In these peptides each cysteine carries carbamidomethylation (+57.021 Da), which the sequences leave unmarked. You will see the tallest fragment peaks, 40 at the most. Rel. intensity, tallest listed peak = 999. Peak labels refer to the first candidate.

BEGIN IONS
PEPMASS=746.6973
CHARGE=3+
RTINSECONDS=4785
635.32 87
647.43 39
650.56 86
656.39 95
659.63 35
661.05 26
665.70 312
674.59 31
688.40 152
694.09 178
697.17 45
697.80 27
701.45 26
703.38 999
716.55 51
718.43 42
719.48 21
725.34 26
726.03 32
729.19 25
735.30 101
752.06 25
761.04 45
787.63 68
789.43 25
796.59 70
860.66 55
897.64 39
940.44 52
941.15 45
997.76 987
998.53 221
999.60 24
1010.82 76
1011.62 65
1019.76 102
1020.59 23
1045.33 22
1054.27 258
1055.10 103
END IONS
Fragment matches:
y5 647.43
y6 718.43
b13²⁺ 661.05
b15²⁺ 761.04
b16²⁺ 796.59
b17²⁺ 860.66
b19²⁺ 997.76
b20²⁺ 1054.27
b19³⁺ or y12-H2O²⁺ 665.70
b20³⁺ or b7-H2O 703.38
y6+i 719.48
Candidate: TVSGTDCVAKEATEAAKCNLL 99%
PTMs: only the fixed ones; Elemental formula: C91H156N26O35S2; Intensity explained: 60%; Backbone bonds with an ion: 6 of 20; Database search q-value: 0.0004; Organism: Homo sapiens; Measured neutral mass: 2237.070 Da; Order not fixed by the main ion series: T1-T13, E14-A15, C18-N19

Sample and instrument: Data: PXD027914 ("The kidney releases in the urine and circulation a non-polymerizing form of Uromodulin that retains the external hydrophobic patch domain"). This sample is of Homo sapiens origin. The sample: method: Orbitrap Fusion Lumos, chymotrypsin digest, CID. Peptides were generated by digestion with chymotrypsin. Fragmented using CID. Fragment masses are of low resolution, good to about 0.5 m/z.